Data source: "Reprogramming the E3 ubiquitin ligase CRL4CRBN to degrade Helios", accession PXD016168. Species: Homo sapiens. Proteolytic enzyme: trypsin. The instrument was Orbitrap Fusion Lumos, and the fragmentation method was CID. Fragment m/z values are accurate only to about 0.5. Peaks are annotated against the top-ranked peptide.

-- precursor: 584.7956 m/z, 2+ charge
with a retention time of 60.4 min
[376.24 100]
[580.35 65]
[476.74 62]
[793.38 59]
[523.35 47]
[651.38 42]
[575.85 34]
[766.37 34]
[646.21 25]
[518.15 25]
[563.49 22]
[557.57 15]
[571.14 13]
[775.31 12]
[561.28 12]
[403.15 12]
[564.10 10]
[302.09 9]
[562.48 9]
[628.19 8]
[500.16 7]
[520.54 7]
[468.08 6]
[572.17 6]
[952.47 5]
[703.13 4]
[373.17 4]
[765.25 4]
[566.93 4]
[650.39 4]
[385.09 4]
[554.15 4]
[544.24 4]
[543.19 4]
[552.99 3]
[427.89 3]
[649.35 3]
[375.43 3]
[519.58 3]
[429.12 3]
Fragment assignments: y1 376.24; y2 523.35; y3 580.35; y4 651.38; y5 766.37; y6 952.47; y6++ 476.74; b3 403.15; b4 518.15; b6 646.21; b7 793.38; b3-H2O 385.09; b4-H2O 500.16; b5-H2O 571.14; b6-H2O 628.19; b7-H2O 775.31; a5 561.28; a7 765.25; parent-H2O++ 575.85
Putative peptide: TDWDAGFK[+229.1629] [very high]
Modifications: a TMT 6/10/11-plex tag on K8 | Mass error: +0.3 ppm | Explained intensity: 81% | Protein: Nuclear cap-binding protein subunit 2 (NCBP2, P52298) | Taxon: Homo sapiens | Neutral mass: 1167.577 Da | Stretches of unproven order: T1-D2